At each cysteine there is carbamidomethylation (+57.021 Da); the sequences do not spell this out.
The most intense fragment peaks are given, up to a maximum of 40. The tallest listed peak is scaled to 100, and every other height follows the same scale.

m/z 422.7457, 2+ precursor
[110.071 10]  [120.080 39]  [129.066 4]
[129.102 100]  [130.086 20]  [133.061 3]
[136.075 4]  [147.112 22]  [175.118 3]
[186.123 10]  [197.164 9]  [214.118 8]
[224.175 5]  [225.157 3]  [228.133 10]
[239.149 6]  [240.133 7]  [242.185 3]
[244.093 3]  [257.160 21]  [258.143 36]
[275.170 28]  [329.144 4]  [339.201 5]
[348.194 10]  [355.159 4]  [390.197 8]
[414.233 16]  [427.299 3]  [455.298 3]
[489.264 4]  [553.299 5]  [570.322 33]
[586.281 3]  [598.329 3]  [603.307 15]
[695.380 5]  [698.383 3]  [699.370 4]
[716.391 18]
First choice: KLNVDQK (confidence 0.99)
Mods: none
Precursor error: -5.4 ppm
Share of listed intensity explained: 79%
Bonds covered: 6 of 6
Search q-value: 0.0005
Neutral mass: 843.477 Da
Termini: one end was not made by the enzyme
Order not fixed by the main ion series: none
Explained peaks:
mz,ion
129.102,y1-H2O
130.086,y1-NH3
147.112,y1
186.123,int(NV-CO)
214.118,int(NV)
224.175,b2-H2O
225.157,b2-NH3
228.133,int(LN)
242.185,b2
244.093,int(DQ)
257.160,y2-H2O
258.143,y2-NH3
275.170,y2
329.144,int(NVD)
339.201,b3-NH3
390.197,y3
414.233,precursor-NH3++
427.299,a4
455.298,b4
489.264,y4
553.299,b5-NH3
570.322,b5
586.281,y5-NH3
603.307,y5
698.383,b6
699.370,y6-NH3
716.391,y6

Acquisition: This one is from Homo sapiens. Recorded for this sample: strain: Expi293F; material: purified recombinant PBAF complex bound to acetylated nucleosome; treatment: DSS cross-linking with ADP-BeF3. Cleaved with trypsin. Mass spectrometer Q Exactive, fragmentation HCD.